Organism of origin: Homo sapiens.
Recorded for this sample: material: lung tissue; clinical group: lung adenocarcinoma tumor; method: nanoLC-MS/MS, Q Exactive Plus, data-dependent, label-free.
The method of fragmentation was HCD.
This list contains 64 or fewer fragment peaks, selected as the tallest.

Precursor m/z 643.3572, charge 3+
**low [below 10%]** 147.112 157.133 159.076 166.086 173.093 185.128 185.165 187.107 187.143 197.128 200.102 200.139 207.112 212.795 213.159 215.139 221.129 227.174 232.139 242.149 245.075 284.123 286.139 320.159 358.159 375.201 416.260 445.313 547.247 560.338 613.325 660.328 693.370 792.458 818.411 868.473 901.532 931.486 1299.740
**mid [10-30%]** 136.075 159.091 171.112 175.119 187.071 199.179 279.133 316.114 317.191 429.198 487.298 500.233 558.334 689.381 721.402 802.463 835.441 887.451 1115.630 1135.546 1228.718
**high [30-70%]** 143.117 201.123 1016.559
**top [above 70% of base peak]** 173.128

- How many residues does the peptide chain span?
  Number of residues: 18.

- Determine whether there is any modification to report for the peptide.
  No modification to report.

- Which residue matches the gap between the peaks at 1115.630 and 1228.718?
  They sit 113.088 apart, and that matches leucine or isoleucine (L/I) (residue mass 113.084).

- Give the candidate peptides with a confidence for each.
  SLADELALVDVLEDKLKG
Estimated confidence: 0.99

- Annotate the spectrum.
  173.128 [a2], 187.107 [y2-NH3], 201.123 [b2], 316.114 [internal-ADE], 358.159 [internal-DEL], 429.198 [internal-LADE], 445.313 [y4], 560.338 [y5], 689.381 [y6], 802.463 [y7], 901.532 [y8], 1016.559 [y9], 1115.630 [y10], 1228.718 [y11], 1299.740 [y12]

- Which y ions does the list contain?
  y4, y5, y6, y7, y8, y9, y10, y11 and y12.

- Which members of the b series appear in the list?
  b2.

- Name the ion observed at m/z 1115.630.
  The identity of the m/z 1115.630 peak is y10: the last 10 residues (VDVLEDKLKG), charge 1+.